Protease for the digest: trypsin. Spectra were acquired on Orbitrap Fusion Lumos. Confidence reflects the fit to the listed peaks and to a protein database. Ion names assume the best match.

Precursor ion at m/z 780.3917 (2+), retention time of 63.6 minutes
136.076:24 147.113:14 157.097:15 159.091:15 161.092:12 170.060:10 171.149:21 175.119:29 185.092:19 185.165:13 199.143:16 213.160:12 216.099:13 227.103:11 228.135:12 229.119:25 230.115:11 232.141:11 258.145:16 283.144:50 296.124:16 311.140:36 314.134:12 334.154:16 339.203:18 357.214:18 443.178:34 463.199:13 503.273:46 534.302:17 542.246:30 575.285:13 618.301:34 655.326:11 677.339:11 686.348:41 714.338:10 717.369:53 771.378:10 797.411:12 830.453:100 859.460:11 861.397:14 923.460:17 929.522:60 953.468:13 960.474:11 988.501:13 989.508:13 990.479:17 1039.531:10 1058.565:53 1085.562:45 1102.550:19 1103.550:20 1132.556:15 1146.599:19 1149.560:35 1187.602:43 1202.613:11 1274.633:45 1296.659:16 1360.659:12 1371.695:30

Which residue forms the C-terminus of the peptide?
Arginine, written R.

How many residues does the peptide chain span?
Length: 14 residues.

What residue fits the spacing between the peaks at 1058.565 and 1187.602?
They sit 129.037 apart, and that matches glutamate (E) (residue mass 129.043).

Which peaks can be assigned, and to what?
175.119  y1
503.273  y4
618.301  y5
717.369  y6
830.453  y7
929.522  y8
1058.565  y9
1187.602  y10
1274.633  y11
1371.695  y12
686.348  y12++
677.339  y12-H2O++
161.092  a2
258.145  a3
771.378  prec-H2O++
157.097  internal SP-CO
185.092  internal SP
185.165  internal VI-CO
213.160  internal VI
229.119  internal EV
296.124  internal PSE-H2O
314.134  internal PSE
443.178  internal PSEE
542.246  internal PSEEV
655.326  internal PSEEVI
159.091  Imm-W

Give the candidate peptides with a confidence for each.
TSPSEEVIVDAWAR, probability 99%

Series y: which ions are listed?
y1, y4, y5, y6, y7, y8, y9, y10, y11 and y12.

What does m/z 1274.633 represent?
The peak at m/z 1274.633 is the ion y11, which here means the last 11 residues (SEEVIVDAWAR), charge 1+.

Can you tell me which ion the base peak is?
m/z 830.453 represents y7, namely the last 7 residues (IVDAWAR), charge 1+.

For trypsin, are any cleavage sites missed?
The peptide contains none.